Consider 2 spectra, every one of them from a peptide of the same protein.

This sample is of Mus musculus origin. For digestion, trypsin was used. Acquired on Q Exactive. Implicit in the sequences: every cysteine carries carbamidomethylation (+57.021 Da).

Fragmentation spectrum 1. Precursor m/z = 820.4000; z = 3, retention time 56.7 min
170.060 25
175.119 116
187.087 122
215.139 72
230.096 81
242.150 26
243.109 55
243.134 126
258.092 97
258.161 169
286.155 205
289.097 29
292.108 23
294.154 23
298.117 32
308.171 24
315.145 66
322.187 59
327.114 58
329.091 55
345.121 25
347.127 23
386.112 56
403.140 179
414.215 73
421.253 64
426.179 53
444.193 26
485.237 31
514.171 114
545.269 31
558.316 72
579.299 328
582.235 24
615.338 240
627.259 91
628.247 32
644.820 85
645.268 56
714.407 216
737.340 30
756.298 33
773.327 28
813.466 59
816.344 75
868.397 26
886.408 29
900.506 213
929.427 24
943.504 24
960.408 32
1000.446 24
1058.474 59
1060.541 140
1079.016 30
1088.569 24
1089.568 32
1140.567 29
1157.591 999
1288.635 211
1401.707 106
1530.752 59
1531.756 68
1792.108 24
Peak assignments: 175.119 (y1 +R), 322.187 (y2 +F), 421.253 (y3 +V), 558.316 (y4 +H), 615.338 (y5 +G), 308.171 (y5++), 714.407 (y6 +V), 813.466 (y7 +V), 900.506 (y8 +S), 1060.541 (y9 +C), 1157.591 (y10 +P), 579.299 (y10++), 1288.635 (y11 +M), 644.820 (y11++), 1401.707 (y12 +I), 1530.752 (y13 +E), 286.155 (b2 +VW), 414.215 (b3 +Q), 816.344 (b7), 929.427 (b8 +L), 1058.474 (b9 +E), 1140.567 (y10-NH3), 1079.016 (y19-NH3++), 258.161 (a2), 215.139 (int LE-CO), 230.096 (int PC-CO), 242.150 (int QL), 243.109 (int GGQ), 243.134 (int LE), 258.092 (int PC), 289.097 (int QC), 294.154 (int VGH), 315.145 (int WQ), 327.114 (int PCS-H2O), 345.121 (int PCS), 403.140 (int QCGG), 444.193 (int PCSV), 1531.756 (y13 isotope)
Match: VWQCGGQLEIMPCSVVGHVFR (prob. 99%)

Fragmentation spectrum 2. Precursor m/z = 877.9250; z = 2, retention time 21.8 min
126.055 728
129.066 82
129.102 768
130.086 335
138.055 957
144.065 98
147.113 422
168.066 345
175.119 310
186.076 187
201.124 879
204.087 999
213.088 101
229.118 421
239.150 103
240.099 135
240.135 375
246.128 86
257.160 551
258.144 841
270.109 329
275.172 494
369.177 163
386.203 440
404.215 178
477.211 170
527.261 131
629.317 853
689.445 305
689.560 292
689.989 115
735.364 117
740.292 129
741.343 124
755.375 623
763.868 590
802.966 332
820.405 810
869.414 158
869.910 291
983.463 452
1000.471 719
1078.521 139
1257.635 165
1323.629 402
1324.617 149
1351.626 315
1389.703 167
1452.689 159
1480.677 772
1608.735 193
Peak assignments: 147.113 (y1 +K), 275.172 (y2 +Q), 404.215 (y3 +E), 1000.471 (y8), 1257.635 (y10 +TR), 629.317 (y10++), 735.364 (y12++ +PD), 763.868 (y13++ +G), 820.405 (y14++ +L), 229.118 (b2 +DL), 755.375 (b7), 1078.521 (b10 +PPE), 1351.626 (b12 +CI), 1480.677 (b13 +E), 1608.735 (b14 +Q), 129.102 (y1-H2O), 130.086 (y1-NH3), 257.160 (y2-H2O), 386.203 (y3-H2O), 983.463 (y8-NH3), 1452.689 (y12-NH3), 369.177 (b7-H2O++), 201.124 (a2), 258.144 (a3), 1323.629 (a12), 869.414 (prec-NH3++), 213.088 (int PD), 270.109 (int GPD), 869.910 (prec-NH3++ isotope)
Match: DLGPDTRPPECIEQK (prob. 99%)

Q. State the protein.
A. Polypeptide N-acetylgalactosaminyltransferase 3 (Galnt3, P70419).

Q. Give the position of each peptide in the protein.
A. DLGPDTRPPECIEQK (163-177), VWQCGGQLEIMPCSVVGHVFR (398-418).

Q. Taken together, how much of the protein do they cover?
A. They cover 36 of 633 residues (6%).